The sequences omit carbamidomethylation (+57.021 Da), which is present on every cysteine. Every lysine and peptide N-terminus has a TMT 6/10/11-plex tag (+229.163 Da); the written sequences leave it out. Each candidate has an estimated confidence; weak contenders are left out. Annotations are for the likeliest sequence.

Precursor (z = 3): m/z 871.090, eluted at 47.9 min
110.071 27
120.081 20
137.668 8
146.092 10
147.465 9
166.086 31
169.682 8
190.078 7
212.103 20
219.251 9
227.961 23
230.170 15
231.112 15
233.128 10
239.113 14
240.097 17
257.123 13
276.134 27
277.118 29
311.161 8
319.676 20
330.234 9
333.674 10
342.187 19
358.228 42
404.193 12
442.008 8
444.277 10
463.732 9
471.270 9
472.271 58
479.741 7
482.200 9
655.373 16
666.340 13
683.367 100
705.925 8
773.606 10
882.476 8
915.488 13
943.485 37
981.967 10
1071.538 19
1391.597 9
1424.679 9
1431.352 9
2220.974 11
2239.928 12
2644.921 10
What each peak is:
m/z 110.071: immonium H
m/z 120.081: immonium F
m/z 166.086: y1
m/z 212.103: internal-NP
m/z 230.170: cleaved tag
m/z 257.123: internal-QQ
m/z 276.134: y2-18
m/z 277.118: y2-17
m/z 330.234: a1
m/z 358.228: b1
m/z 404.193: y3-18
m/z 444.277: a2
m/z 472.271: b2
m/z 655.373: a4
m/z 666.340: b4-17
m/z 683.367: b4
m/z 915.488: a6
m/z 943.485: b6
m/z 981.967: b14^2
m/z 1071.538: b7
m/z 1424.679: b10-17
Best hit: QNPNPYQQQNQQHQQVQQF
Posterior probability: 0.90
Close rivals: -
Molecular formula: C109[13C]4H168N35[15N]O36
Matched intensity: 63%
Bonds covered: 7 of 18
Protein's organism: Drosophila melanogaster
Peptide ends: one end was not made by the enzyme
Order not fixed by the main ion series: P3-N4, P5-Y6, Q8-Q14, Q15-Q18

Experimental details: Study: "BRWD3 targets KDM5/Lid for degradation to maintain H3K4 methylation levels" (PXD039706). Sample: Drosophila melanogaster. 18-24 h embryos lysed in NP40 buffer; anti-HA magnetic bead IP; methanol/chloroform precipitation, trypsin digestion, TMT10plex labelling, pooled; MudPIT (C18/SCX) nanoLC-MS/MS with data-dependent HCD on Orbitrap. Recorded for this sample: material: embryos; time: 18-24 h after egg laying; extract: anti-HA immunoprecipitation; mixed conditions: BRWD3-HA IP and Oregon-R control IP, 3 replicates each. Protease used: trypsin. The fragmentation method was HCD, and the measurements were made on Orbitrap Fusion.